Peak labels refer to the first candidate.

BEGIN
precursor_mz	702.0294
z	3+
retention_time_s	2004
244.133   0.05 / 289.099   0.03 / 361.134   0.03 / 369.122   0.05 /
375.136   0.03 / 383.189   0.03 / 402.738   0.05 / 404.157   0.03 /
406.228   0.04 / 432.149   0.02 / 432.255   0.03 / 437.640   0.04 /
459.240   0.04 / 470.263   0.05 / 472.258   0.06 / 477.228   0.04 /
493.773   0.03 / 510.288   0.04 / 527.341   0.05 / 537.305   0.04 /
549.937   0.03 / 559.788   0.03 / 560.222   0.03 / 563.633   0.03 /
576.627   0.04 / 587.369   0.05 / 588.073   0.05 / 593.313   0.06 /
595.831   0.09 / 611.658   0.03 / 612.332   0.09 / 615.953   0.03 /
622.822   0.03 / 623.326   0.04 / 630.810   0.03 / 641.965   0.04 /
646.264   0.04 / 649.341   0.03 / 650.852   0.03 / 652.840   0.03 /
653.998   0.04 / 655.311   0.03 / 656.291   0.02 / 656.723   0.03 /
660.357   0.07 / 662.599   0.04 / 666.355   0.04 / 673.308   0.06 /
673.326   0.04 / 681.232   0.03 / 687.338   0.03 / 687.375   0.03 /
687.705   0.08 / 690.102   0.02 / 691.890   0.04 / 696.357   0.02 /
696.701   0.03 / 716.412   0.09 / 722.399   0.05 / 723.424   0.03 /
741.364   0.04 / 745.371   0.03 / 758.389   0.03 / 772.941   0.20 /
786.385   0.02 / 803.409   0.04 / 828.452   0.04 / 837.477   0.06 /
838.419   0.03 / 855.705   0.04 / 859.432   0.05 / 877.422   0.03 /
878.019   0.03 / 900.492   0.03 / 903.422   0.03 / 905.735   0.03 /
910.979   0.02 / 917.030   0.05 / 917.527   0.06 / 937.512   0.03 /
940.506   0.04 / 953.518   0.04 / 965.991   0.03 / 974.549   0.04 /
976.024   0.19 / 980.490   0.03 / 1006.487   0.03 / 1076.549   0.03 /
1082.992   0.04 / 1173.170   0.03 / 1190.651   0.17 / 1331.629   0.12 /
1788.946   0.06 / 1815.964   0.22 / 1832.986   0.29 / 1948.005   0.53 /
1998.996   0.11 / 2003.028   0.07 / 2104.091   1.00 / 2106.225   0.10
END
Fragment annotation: a2 244.133, a3 404.157, b3 432.149, b4 560.222, y5 587.369, y10^2+ 595.831, y15^3+ 611.658, y11-H2O^2+ 650.852, b5 673.308, precursor-NH3^3+ 696.357, y6 716.412, a6 758.389, y13^2+ 772.941, b6 786.385, y14-NH3^2+ 828.452, y8 940.506, y16-NH3^2+ 965.991, y10 1190.651, y15-NH3 1815.964, y15 1832.986, y16 1948.005, precursor 2104.091
Proposed peptide: (+57.02)-VDC(+57.02)QLLQHLHSENKLGR
Match confidence: likely
Other candidates: VD(+57.02)C(+57.02)QLLQHLHSENKLGR [unlikely]
Precursor neutral mass: 2103.066 Da

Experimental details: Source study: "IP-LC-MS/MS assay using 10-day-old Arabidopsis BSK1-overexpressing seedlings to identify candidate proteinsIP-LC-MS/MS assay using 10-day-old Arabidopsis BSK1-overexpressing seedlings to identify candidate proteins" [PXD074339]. The sample was obtained from Arabidopsis thaliana. Recorded for this sample: material: seedlings; time: 10 days; extract: anti-GFP immunoprecipitation. The proteins were cleaved with trypsin. MS/MS on timsTOF Pro, fragmentation by CID.